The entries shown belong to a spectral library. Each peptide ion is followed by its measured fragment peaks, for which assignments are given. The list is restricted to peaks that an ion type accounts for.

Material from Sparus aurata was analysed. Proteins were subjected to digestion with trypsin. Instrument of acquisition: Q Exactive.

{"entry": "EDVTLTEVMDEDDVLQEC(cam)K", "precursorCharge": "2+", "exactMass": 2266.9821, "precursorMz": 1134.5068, "Mz": [173.128, 201.122, 215.138, 245.075, 307.142, 316.148, 427.180, 436.184, 540.264, 547.216, 564.241, 641.307, 677.324, 776.391, 891.421, 1250.512, 1381.554, 1480.622, 1609.665, 1710.710], "rel_int": [69, 58, 35, 74, 49, 30, 85, 37, 45, 45, 51, 31, 88, 32, 38, 61, 100, 87, 34, 64], "ion": ["VT-CO internal", "VT internal", "TL internal", "b2", "y2", "a3", "b4-H2O", "y3", "b5-H2O", "y4-NH3", "y4", "b6-H2O", "y5", "y6", "y7", "y10", "y11", "y12", "y13", "y14"]}
Assignment confidence: probable, 90%

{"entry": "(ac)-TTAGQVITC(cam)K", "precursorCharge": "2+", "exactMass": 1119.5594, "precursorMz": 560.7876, "Mz": [84.044, 84.081, 86.096, 101.071, 129.102, 130.086, 145.096, 147.112, 173.091, 186.086, 227.101, 245.112, 262.084, 285.154, 298.138, 307.141, 316.148, 373.170, 408.188, 521.272, 620.339, 805.418, 876.458], "rel_int": [19, 33, 100, 24, 34, 17, 24, 32, 20, 14, 56, 11, 11, 12, 22, 32, 16, 9, 52, 26, 23, 47, 13], "ion": ["immonium Q-NH3", "immonium K-NH3", "immonium L/I", "immonium Q", "y1-H2O", "y1-NH3", "TA-CO internal", "y1", "TA internal", "GQ internal", "b2-H2O", "b2", "TC(cam) internal", "GQV internal", "b3-H2O", "y2", "b3", "b4", "y3", "y4", "y5", "y7", "y8"]}
Assignment confidence: secure, 99%